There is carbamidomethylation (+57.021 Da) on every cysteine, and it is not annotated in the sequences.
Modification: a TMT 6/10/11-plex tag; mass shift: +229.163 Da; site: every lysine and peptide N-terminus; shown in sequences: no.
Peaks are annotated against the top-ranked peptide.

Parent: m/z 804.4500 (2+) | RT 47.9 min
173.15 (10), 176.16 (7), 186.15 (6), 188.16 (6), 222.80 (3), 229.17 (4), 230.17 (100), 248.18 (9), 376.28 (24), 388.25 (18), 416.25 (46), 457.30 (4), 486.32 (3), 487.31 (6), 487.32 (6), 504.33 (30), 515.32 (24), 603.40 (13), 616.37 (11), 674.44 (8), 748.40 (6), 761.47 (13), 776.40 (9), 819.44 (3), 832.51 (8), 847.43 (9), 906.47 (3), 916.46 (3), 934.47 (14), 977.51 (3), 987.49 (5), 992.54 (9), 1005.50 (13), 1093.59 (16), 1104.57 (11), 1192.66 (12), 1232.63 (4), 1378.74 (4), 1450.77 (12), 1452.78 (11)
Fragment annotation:
* 376.28 = y1 +K
* 504.33 = y2 +Q
* 603.40 = y3 +V
* 674.44 = y4 +A
* 761.47 = y5 +S
* 832.51 = y6 +A
* 992.54 = y7 +C
* 1093.59 = y8 +T
* 1192.66 = y9 +V
* 416.25 = b1 +W
* 515.32 = b2 +V
* 616.37 = b3 +T
* 776.40 = b4 +C
* 847.43 = b5 +A
* 934.47 = b6 +S
* 1005.50 = b7 +A
* 1104.57 = b8 +V
* 1232.63 = b9 +Q
* 486.32 = y2-H2O
* 487.31 = y2-NH3
* 916.46 = b6-H2O
* 987.49 = b7-H2O
* 388.25 = a1
* 487.32 = a2
* 748.40 = a4
* 819.44 = a5
* 906.47 = a6
* 977.51 = a7
* 230.17 = whole tag
Proposed sequence: WVTCASAVQK
Match confidence: 0.99
Modifications: only the fixed ones
Molecular formula: C66[13C]8H120N16[15N]2O19S
Monoisotopic mass: 1606.8907 Da
Precursor mass error: -3.3 ppm
Explained intensity: 85%
Bond coverage: 9 of 9
Source protein: Titin (Ttn, A2ASS6)
Location: 21912-21921
Order taken from the database: none

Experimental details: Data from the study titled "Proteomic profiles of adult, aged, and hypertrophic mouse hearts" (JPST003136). The sample analysed here came from Mus musculus. Digestion enzyme: trypsin. Instrument used: Q Exactive. Fragmentation used: HCD.